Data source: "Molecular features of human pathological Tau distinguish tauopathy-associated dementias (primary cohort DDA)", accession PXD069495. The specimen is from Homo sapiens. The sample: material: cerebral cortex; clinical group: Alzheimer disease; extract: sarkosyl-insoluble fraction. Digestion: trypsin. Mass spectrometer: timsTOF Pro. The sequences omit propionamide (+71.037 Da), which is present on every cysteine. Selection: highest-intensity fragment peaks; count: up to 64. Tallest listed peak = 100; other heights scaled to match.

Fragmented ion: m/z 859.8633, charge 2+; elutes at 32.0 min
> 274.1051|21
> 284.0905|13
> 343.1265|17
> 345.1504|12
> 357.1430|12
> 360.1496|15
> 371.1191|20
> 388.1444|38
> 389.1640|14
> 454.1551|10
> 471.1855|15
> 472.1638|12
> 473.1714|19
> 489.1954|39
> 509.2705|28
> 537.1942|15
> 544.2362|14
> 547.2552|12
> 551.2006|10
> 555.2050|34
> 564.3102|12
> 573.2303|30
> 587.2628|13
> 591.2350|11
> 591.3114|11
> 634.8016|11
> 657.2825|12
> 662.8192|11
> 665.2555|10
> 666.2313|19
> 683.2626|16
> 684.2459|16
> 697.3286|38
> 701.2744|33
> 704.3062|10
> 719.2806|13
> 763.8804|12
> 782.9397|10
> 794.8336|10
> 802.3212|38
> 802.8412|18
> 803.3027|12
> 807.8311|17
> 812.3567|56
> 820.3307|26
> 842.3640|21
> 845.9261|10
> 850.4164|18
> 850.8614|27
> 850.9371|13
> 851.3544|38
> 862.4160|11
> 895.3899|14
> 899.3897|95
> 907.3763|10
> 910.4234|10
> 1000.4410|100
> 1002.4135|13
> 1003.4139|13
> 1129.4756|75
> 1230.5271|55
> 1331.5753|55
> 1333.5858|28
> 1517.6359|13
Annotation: 274.11 int. SGE, 360.15 a4, 371.12 b4-NH3, 388.14 b4, 389.16 int. GETT, 471.19 b5-H2O, 472.16 b5-NH3, 489.20 b5, 509.27 y4, 657.28 y12-H2O 2+, 697.33 y6, 701.27 b7-H2O, 719.28 b7, 802.32 b8-H2O, 802.84 y15 2+, 803.30 b8-NH3, 812.36 y7, 820.33 b8, 850.86 precursor-H2O 2+, 851.35 precursor-NH3 2+, 899.39 y8, 1000.44 y9, 1129.48 y10, 1230.53 y11, 1331.58 y12, 1517.64 y14
Proposed sequence: NSGETTETSDGMNFTK
Confidence in the match: very high, 99%
Modifications: none; Calculated mass: 1717.7101 Da; Precursor mass error: +1.1 ppm; Explained intensity: 62%; Bond coverage: 10 of 15; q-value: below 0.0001; Species: Homo sapiens; Order not shown by the fragments: G3-E4, G11-M12, N13-K16